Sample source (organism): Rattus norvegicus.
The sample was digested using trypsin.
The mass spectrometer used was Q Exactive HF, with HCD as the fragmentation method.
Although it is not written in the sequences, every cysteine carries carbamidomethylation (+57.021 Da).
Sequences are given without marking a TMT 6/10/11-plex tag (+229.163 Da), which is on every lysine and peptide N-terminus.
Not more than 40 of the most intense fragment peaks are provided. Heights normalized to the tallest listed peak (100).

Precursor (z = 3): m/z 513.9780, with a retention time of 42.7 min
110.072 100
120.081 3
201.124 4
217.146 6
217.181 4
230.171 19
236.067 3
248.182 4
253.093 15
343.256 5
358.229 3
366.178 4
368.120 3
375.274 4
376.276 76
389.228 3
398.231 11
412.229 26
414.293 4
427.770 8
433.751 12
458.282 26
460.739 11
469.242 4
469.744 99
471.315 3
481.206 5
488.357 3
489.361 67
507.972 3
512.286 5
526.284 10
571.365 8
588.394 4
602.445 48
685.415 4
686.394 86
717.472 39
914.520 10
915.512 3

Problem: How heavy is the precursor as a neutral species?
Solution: In daltons, 1538.912, from (m/z − 1.00728) × 3.

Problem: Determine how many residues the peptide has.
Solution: The peptide has 9 residues.

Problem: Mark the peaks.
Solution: 110.072 Imm-H | 230.171 tag ion | 253.093 int(DH) | 343.256 b1 | 366.178 int(LDH) | 368.120 int(DHD) | 376.276 y1 | 412.229 b5++ | 427.770 y5++ | 458.282 b2 | 460.739 b6-H2O++ | 469.744 b6++ | 481.206 int(DLDH) | 489.361 y2 | 507.972 p-H2O+++ | 526.284 b7++ | 571.365 b3 | 602.445 y3 | 686.394 b4 | 717.472 y4

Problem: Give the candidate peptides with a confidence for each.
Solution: IDLDHDLIK
Confidence: confident

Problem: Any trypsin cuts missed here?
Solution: Count: 0.

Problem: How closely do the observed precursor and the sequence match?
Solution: The calculated m/z equals 513.9764; accordingly, the error equals +3.1 ppm.